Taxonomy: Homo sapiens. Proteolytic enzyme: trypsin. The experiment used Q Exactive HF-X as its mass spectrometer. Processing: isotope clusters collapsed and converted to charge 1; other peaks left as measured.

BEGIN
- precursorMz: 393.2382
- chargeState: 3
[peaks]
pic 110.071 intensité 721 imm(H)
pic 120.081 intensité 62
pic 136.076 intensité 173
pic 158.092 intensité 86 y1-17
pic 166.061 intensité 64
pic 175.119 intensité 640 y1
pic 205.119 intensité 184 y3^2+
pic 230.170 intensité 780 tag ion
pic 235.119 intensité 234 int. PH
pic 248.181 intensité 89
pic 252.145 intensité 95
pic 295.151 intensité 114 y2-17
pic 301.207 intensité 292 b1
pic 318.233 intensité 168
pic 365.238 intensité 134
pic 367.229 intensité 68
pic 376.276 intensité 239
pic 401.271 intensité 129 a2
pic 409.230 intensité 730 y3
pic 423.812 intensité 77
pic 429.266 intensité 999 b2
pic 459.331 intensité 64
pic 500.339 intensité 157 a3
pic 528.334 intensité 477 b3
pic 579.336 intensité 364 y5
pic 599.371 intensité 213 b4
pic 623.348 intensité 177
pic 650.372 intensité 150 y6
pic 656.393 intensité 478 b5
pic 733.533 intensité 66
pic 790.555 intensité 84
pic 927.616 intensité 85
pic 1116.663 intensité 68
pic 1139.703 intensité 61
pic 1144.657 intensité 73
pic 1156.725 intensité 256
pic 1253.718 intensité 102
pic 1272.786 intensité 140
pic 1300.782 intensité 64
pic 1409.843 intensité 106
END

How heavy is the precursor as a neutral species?
Multiplying (m/z − 1.00728) by 3 gives a neutral mass of 1176.693 Da.

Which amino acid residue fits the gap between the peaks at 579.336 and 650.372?
Gap: 71.036 | Match: alanine (A) | Residue mass: 71.037

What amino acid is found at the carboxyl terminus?
Arginine, written R.

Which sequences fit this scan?
[TMT6plex]-AQVAGLPHR
Reliability: very strong